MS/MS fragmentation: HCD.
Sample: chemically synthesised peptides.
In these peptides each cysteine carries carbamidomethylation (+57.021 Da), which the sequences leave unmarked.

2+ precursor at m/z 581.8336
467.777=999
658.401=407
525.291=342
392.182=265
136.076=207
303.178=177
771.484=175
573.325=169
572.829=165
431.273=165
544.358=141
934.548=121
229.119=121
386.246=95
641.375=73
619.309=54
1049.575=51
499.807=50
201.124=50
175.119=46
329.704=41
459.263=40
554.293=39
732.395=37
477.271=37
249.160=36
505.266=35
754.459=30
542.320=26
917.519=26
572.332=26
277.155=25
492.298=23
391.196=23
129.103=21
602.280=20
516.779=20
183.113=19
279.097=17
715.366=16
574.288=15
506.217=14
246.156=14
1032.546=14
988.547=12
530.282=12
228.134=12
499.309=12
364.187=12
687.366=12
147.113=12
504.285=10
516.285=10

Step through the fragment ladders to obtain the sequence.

The 2+ precursor at m/z 581.8336 corresponds to a neutral mass of 1161.653 Da.

y series (read from the C-terminus; start 19.018, water plus a proton):
y1 175.119: +156.101 = R
y2 246.156: +71.037 = A
y3 303.178: +57.022 = G
y4 431.273: +128.095 = K
y5 544.358: +113.085 = L/I
y6 658.401: +114.043 = N
y7 771.484: +113.083 = L/I
y8 934.548: +163.064 = Y
y9 1049.575: +115.027 = D
From the last y ion to the whole peptide (MH+): 113.08 = L/I

b ions in order from the N-terminus, measured from a proton (1.007):
b2 229.119: +228.112 = a gap (could be D + L/I, or E + V, or M + P, in either order)
b3 392.182: +163.063 = Y
b4 505.266: +113.084 = L/I
b5 619.309: +114.043 = N
b6 732.395: +113.086 = L/I
b? 988.547: +256.152 = a gap (could be K + Q, in either order)
How far from the last b ion to MH+ minus water? 156.10 = R

Matched peptide: LDYLNLKGAR. Calculated mass: 1161.651 Da. The masses do not tell L from I, so that choice is not read from the ladders.

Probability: 99%
Fragment ions: y1 (175.119) | y2 (246.156) | y3 (303.178) | y4 (431.273) | y5 (544.358) | y6 (658.401) | y6^2+ (329.704) | y7 (771.484) | y7^2+ (386.246) | y8 (934.548) | y8^2+ (467.777) | y9 (1049.575) | y9^2+ (525.291) | b2 (229.119) | b3 (392.182) | b4 (505.266) | b5 (619.309) | b6 (732.395) | b8^2+ (459.263) | b9 (988.547) | y6-NH3 (641.375) | y7-NH3 (754.459) | y9-NH3 (1032.546) | y9-H2O^2+ (516.285) | y9-NH3^2+ (516.779) | b5-NH3 (602.280) | b6-NH3 (715.366) | a2 (201.124) | a3 (364.187) | a4 (477.271) | precursor-H2O^2+ (572.829) | precursor-NH3^2+ (573.325) | internal LN (228.134) | internal YL-CO (249.160) | internal YL (277.155) | internal DY (279.097) | internal YLN (391.196) | internal YLNL (504.285) | immonium Y (136.076)